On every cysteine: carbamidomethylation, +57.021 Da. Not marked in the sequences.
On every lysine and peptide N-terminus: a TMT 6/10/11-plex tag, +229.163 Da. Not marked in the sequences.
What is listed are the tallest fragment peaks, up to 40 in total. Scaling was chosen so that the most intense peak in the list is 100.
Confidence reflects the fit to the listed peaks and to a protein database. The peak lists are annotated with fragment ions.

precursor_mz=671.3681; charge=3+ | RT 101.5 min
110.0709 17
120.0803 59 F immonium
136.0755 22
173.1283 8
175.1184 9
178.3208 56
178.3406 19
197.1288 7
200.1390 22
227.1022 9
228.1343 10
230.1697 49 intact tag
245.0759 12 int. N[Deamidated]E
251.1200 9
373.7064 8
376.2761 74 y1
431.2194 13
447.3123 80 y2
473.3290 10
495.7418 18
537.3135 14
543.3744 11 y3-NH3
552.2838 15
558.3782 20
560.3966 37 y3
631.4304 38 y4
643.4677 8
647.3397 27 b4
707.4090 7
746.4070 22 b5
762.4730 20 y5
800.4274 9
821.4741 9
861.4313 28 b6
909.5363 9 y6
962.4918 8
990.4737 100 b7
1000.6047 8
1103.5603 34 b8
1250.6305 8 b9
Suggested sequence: TAMNVN[Deamidated]EIFMAIAK
Probability: 99%
Lower-ranked matches: none found
Monoisotopic mass: 2011.0888 Da
Matched intensity: 65%
Bond coverage: 10 of 13
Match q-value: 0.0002
Taxon: Homo sapiens
Measured neutral mass: 2011.082 Da

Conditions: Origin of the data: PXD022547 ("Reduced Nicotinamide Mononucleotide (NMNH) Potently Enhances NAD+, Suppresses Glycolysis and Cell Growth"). The sample material stems from Homo sapiens. The sample: material: cultured cells. Proteins were proteolysed with trypsin. Fragmentation was carried out by HCD, with Orbitrap Fusion Lumos as the instrument.